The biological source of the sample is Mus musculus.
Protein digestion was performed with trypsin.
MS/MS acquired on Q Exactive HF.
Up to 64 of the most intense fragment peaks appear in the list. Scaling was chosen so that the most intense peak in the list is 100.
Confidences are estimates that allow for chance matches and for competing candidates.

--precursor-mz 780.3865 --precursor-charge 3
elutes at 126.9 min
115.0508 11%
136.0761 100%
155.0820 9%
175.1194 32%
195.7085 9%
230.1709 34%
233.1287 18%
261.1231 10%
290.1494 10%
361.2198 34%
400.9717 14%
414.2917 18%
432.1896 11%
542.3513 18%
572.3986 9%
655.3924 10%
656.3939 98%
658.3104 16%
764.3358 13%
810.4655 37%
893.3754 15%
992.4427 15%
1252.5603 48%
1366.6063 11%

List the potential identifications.
(tmt)-LAAGNPGYNPYVEC(cam)QDSVR (99%)

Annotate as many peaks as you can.
136.0761: Imm-Y
155.0820: internal-PG
175.1194: y1
230.1709: intact tag
233.1287: internal-PY-CO
261.1231: internal-PY
361.2198: y3
414.2917: b2
432.1896: internal-NPGY
542.3513: b4
656.3939: b5
764.3358: y6
810.4655: b7
893.3754: y7
992.4427: y8
1252.5603: y10
1366.6063: y11

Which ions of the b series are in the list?
b2, b4, b5 and b7.

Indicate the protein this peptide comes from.
Lipolysis-stimulated lipoprotein receptor (Lsr, Q99KG5), residues 100 to 118.

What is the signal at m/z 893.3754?
Identity of m/z 893.3754: y7 - the last 7 residues (ECQDSVR), charge 1+.

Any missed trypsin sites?
There are none.